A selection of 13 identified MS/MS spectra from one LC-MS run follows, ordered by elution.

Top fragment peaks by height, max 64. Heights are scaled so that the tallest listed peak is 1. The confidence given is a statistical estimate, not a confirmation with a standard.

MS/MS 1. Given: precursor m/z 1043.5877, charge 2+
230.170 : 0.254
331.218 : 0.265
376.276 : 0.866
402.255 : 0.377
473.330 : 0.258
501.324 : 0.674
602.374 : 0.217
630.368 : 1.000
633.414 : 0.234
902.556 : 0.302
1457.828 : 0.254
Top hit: (tmt)-TAVEPALEGSPTAGSLK(tmt)
ID confidence: probable
Bonds covered: 7 of 16; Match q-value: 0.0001; Protein match: Apolipoprotein A-II (apoa2, B3DFP9); Taxon: Danio rerio
Peak identities: 230.170 -> tag ion, 331.218 -> b1, 376.276 -> y1, 402.255 -> b2, 473.330 -> a3, 501.324 -> b3, 602.374 -> a4, 630.368 -> b4, 633.414 -> y4, 902.556 -> y7

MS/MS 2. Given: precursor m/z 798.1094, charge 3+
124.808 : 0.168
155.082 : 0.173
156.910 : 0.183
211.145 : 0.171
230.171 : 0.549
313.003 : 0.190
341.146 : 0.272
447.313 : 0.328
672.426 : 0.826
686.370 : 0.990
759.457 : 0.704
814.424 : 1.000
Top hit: (tmt)-VNAGDQPGADVGPLISPQAK(tmt)
ID confidence: probable
Bonds covered: 5 of 19; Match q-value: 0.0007; Protein match: Methylmalonate-semialdehyde/malonate-semialdehyde dehydrogenase [acylating], mitochondrial (aldh6a1, Q6DHT4); Taxon: Danio rerio
Peak identities: 155.082 -> internal PG, 211.145 -> internal PL, 230.171 -> tag ion, 341.146 -> internal DQP, 447.313 -> y2, 672.426 -> y4, 686.370 -> b5, 759.457 -> y5, 814.424 -> b6

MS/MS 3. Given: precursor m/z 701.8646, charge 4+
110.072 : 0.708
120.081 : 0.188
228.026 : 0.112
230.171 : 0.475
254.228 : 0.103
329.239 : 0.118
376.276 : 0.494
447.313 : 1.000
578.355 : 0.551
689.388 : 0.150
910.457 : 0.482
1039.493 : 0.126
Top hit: (tmt)-VSMTFDEHPRPQTTLEQMAK(tmt)
ID confidence: probable
Bonds covered: 6 of 19; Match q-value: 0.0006; Protein match: 3-ketoacyl-CoA thiolase, mitochondrial (acaa2, Q7ZVG1); Taxon: Danio rerio
Peak identities: 110.072 -> immonium H, 120.081 -> immonium F, 230.171 -> tag ion, 329.239 -> b1, 376.276 -> y1, 447.313 -> y2, 578.355 -> y3, 689.388 -> y4-NH3, 910.457 -> b6, 1039.493 -> b7

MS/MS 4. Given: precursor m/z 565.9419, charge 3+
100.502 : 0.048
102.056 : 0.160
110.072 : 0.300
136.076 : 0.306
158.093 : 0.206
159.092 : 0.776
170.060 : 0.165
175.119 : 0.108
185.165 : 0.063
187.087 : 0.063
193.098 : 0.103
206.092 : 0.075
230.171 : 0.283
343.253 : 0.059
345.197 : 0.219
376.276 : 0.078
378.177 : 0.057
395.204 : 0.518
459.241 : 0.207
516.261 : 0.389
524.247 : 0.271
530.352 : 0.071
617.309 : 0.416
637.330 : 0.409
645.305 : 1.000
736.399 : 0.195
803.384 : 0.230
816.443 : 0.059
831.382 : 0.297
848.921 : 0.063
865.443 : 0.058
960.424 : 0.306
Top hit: (tmt)-DNGEWEVIEGYR
ID confidence: confident
Bonds covered: 10 of 11; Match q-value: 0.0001; Protein match: glutamate dehydrogenase [NAD(P)(+)] (glud1b, Q6P3L9); Taxon: Danio rerio
Peak identities: 102.056 -> immonium E, 136.076 -> immonium Y, 158.093 -> y1-NH3, 159.092 -> immonium W, 175.119 -> y1, 230.171 -> tag ion, 345.197 -> b1, 378.177 -> y3-NH3, 395.204 -> y3, 459.241 -> b2, 516.261 -> b3, 524.247 -> y4, 617.309 -> a4, 637.330 -> y5, 645.305 -> b4, 736.399 -> y6, 803.384 -> a5, 831.382 -> b5, 865.443 -> y7, 960.424 -> b6

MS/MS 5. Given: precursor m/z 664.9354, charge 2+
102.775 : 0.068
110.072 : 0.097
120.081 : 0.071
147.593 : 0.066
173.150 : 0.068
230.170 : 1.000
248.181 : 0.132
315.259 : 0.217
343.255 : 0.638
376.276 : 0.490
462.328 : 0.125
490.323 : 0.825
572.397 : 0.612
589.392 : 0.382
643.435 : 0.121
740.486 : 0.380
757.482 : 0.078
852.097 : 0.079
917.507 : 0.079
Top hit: (tmt)-LFVPAPVK(tmt)
ID confidence: confident
Bonds covered: 6 of 7; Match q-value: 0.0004; Protein match: Phytanoyl-CoA dioxygenase domain-containing protein 1 (phyhd1, Q5U3U0); Taxon: Danio rerio
Peak identities: 120.081 -> immonium F, 230.170 -> tag ion, 315.259 -> a1, 343.255 -> b1, 376.276 -> y1, 462.328 -> a2, 490.323 -> b2, 572.397 -> y3, 589.392 -> b3, 643.435 -> y4, 740.486 -> y5, 757.482 -> b5

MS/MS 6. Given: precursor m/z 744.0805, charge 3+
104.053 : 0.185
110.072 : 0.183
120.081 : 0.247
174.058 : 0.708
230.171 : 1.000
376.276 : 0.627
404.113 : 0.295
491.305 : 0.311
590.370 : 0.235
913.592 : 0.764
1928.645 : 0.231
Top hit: (ac)-MDDIQVESK(tmt)PLIVDK(tmt)
ID confidence: probable
Bonds covered: 6 of 14; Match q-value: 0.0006; Protein match: Protein NDRG1a isoform X1 (ndrg1a, A0AC58HZ95); Taxon: Danio rerio
Peak identities: 104.053 -> immonium M, 174.058 -> b1, 230.171 -> tag ion, 376.276 -> y1, 404.113 -> b3, 491.305 -> y2, 590.370 -> y3, 913.592 -> y6

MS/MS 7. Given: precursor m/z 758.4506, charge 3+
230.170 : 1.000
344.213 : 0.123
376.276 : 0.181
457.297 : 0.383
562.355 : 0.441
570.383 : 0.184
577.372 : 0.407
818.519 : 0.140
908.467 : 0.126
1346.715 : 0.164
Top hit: (tmt)-NLLK(tmt)PEIVSSGDWK(tmt)
ID confidence: confident
Bonds covered: 8 of 13; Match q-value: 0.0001; Protein match: GDH/6PGL endoplasmic bifunctional protein (h6pd, E7FGT2); Taxon: Danio rerio
Peak identities: 230.170 -> tag ion, 344.213 -> b1, 376.276 -> y1, 457.297 -> b2, 562.355 -> y2, 570.383 -> b3, 577.372 -> b6(2+), 908.467 -> y6, 1346.715 -> y10

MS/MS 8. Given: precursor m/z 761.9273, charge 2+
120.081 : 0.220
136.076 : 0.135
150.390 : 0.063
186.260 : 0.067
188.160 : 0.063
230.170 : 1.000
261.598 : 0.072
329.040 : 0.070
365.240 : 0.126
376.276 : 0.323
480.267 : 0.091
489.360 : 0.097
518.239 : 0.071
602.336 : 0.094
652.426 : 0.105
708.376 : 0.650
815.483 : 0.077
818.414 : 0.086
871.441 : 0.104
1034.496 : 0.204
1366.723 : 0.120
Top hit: (tmt)-YSLDYYLK(tmt)
ID confidence: confident
Bonds covered: 5 of 7; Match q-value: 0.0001
Peak identities: 136.076 -> immonium Y, 230.170 -> tag ion, 365.240 -> a1, 376.276 -> y1, 480.267 -> b2, 489.360 -> y2, 652.426 -> y3, 708.376 -> b4, 815.483 -> y4, 871.441 -> b5, 1034.496 -> b6

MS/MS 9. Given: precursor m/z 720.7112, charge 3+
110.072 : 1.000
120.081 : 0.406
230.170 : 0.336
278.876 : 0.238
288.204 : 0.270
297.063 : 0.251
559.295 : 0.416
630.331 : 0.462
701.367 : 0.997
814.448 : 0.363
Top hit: (tmt)-EAEAAIFHQQLFEELR
ID confidence: probable
Bonds covered: 5 of 15; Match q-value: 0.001; Protein match: Pyruvate kinase (pklr, Q7SXK3); Taxon: Danio rerio
Peak identities: 110.072 -> immonium H, 120.081 -> immonium F, 230.170 -> tag ion, 288.204 -> y2, 559.295 -> b3, 630.331 -> b4, 701.367 -> b5, 814.448 -> b6

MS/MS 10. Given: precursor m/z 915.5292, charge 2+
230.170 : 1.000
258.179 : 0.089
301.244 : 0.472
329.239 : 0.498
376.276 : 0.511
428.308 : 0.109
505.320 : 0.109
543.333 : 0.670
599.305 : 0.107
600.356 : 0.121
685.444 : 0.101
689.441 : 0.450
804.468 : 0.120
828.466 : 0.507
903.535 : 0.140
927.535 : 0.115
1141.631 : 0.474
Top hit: (tmt)-VVDGLDVVDAIEK(tmt)
ID confidence: confident
Bonds covered: 10 of 12; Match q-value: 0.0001; Protein match: Peptidyl-prolyl cis-trans isomerase (ppiab, Q6PC53); Taxon: Danio rerio
Peak identities: 230.170 -> tag ion, 301.244 -> a1, 329.239 -> b1, 376.276 -> y1, 428.308 -> b2, 505.320 -> y2, 543.333 -> b3, 600.356 -> b4, 689.441 -> y4, 804.468 -> y5, 828.466 -> b6, 903.535 -> y6, 927.535 -> b7, 1141.631 -> b9

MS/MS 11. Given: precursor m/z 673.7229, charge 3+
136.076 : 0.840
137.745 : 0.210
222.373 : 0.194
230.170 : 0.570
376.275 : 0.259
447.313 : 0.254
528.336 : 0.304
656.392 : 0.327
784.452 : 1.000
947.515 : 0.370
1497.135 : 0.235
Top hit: (tmt)-QAVQQYLAAIEQAK(tmt)
ID confidence: probable
Bonds covered: 6 of 13; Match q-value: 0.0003; Protein match: Alpha-aminoadipic semialdehyde dehydrogenase isoform X1 (aldh7a1, A0AC58GIV1); Taxon: Danio rerio
Peak identities: 136.076 -> immonium Y, 230.170 -> tag ion, 376.275 -> y1, 447.313 -> y2, 528.336 -> b3, 656.392 -> b4, 784.452 -> b5, 947.515 -> b6

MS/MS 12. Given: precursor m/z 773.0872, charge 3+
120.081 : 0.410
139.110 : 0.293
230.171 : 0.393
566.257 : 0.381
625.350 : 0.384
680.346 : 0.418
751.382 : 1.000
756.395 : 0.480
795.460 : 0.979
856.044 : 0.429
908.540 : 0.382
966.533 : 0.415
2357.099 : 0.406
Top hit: (tmt)-FFTLGLPTGSTPLGC(cam)YK(tmt)
ID confidence: probable
Bonds covered: 5 of 16; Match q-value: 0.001; Protein match: Glucosamine-6-phosphate isomerase 1 isoform X1 (gnpda1, A0AC58H6B4); Taxon: Danio rerio
Peak identities: 120.081 -> immonium F, 230.171 -> tag ion, 625.350 -> b3, 756.395 -> y4, 795.460 -> b5, 908.540 -> b6, 966.533 -> y6

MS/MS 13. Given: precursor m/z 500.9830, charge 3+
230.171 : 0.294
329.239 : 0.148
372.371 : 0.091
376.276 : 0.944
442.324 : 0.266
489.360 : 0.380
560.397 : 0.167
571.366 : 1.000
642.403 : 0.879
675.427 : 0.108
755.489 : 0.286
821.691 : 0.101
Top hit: (tmt)-VLEALADALK(tmt)
ID confidence: confident
Bonds covered: 9 of 9; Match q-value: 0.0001; Protein match: Alanine--glyoxylate aminotransferase (agxta, Q6DG86); Taxon: Danio rerio
Peak identities: 230.171 -> tag ion, 329.239 -> b1, 376.276 -> y1, 442.324 -> b2, 489.360 -> y2, 560.397 -> y3, 571.366 -> b3, 642.403 -> b4, 675.427 -> y4, 755.489 -> b5

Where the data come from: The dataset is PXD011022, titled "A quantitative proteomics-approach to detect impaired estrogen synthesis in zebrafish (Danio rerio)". Organism(s): Danio rerio. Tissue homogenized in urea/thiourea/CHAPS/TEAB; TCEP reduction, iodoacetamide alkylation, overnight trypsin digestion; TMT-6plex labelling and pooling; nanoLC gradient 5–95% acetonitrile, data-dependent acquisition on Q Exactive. Recorded for this sample: material: liver; time: 21 days exposure. Proteins were cut into peptides with trypsin. MS instrument: Q Exactive.